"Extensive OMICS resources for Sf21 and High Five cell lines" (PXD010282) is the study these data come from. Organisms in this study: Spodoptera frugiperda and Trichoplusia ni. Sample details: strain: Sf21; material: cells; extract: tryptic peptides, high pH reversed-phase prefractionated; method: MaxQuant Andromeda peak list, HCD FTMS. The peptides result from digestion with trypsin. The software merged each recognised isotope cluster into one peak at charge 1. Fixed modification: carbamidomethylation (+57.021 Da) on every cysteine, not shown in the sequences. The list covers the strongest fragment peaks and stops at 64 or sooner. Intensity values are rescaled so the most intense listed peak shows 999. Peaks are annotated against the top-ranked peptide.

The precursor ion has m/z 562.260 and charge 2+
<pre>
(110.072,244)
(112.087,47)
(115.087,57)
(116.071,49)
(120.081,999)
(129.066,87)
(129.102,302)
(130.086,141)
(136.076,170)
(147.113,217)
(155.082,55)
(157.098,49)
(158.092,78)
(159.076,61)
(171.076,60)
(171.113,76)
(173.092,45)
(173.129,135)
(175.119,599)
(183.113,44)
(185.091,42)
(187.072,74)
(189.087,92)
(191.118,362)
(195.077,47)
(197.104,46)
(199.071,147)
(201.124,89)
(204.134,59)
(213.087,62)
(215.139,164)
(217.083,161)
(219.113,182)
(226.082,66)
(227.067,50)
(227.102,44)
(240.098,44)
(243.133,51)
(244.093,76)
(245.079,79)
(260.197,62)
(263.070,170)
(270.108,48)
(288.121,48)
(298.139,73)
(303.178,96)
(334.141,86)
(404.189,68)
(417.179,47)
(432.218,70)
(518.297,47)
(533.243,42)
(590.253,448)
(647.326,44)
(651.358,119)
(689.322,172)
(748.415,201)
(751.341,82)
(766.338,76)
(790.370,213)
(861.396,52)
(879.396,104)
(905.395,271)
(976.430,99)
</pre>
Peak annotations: y1 +R = 175.119; y3 +ND = 404.189; y5 +GE = 590.253; y6 +V = 689.322; y7 +T = 790.370; y8 +D = 905.395; y9 +A = 976.430; b2 +FA = 219.113; b3 +D = 334.141; y1-NH3 = 158.092; b4-H2O = 417.179; a2 = 191.118; VG-CO internal = 129.102; VG internal = 157.098; AD-CO internal = 159.076; TV-CO internal = 173.129; TV-H2O internal = 183.113; AD internal = 187.072; DT-CO internal = 189.087; DT-H2O internal = 199.071; TV internal = 201.124; DT internal = 217.083; EN-H2O internal = 226.082; EN internal = 244.093; ADT-H2O internal = 270.108; ADT internal = 288.121; imm R-NH3 = 112.087; imm F = 120.081
Peptide call: FADTVGENDR, probability 90%
Matched intensity: 62% | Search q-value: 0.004 | Precursor neutral mass: 1122.505 Da